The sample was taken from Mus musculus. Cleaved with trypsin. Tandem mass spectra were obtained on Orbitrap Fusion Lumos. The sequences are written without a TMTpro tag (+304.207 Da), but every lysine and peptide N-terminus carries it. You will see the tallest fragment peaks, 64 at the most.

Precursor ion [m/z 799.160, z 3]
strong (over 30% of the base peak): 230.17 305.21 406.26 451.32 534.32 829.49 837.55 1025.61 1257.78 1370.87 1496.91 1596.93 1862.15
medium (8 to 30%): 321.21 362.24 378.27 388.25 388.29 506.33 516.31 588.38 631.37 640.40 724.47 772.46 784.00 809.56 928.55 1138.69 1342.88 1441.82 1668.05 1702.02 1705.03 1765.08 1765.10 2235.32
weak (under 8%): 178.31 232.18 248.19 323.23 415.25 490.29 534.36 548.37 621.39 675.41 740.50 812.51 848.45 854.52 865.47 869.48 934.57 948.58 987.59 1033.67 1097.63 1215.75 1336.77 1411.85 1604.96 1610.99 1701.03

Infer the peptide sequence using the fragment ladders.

The neutral mass is 2394.458 Da for the 3+ precursor at m/z 799.160.

y-ion series, C-terminus onward, starting at 19.018 (water plus a proton):
y1 451.32: +432.30 = K(+304.21)
y2 588.38: +137.06 = H
y3 675.41: +87.03 = S
y4 772.46: +97.05 = P
y5 829.49: +57.03 = G
y6 928.55: +99.06 = V
y7 1025.61: +97.06 = P
y8 1138.69: +113.08 = L/I
y10 1668.05: +529.36 = possibly K(+304.21) + P (order not shown)
y11 1765.10: +97.05 = P
y12 1862.15: +97.05 = P
Intact peptide (MH+) less the final y ion: 533.32 = possibly Q + T, after taking off the terminal +304.21 (order not shown)

Here is the b series, read from the N-terminus and starting from a proton (1.007):
b1 406.26: +405.25 = T with the terminal +304.21
b2 534.32: +128.06 = Q
b3 631.37: +97.05 = P
b 1257.78: +626.41 = a gap, not read here
b 1370.87: +113.09 = L/I

Result: TQPP[529.36]LPVGPSHK, incomplete where a mass is shown. L stands for leucine or isoleucine, which have the same mass.

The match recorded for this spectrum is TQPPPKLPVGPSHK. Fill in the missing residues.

Gap 529.36 -> PK[+304.2071] (529.355)
The whole peptide comes to 2394.457 Da, against 2394.458 measured.

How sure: 99%
Marked peaks: 451.32: y1 | 588.38: y2 | 675.41: y3 | 772.46: y4 | 829.49: y5 | 415.25: y5²⁺ | 928.55: y6 | 1025.61: y7 | 1138.69: y8 | 1668.05: y10 | 1765.10: y11 | 1862.15: y12 | 621.39: y12³⁺ | 406.26: b1 | 534.32: b2 | 631.37: b3 | 1257.78: b6 | 1370.87: b7 | 784.00: b9²⁺ | 812.51: b10²⁺ | 516.31: b2-H2O | 378.27: a1 | 506.33: a2 | 1342.88: a7 | 724.47: internal PPPK | 740.50: internal PPKL | 837.55: internal PPPKL | 305.21: whole tag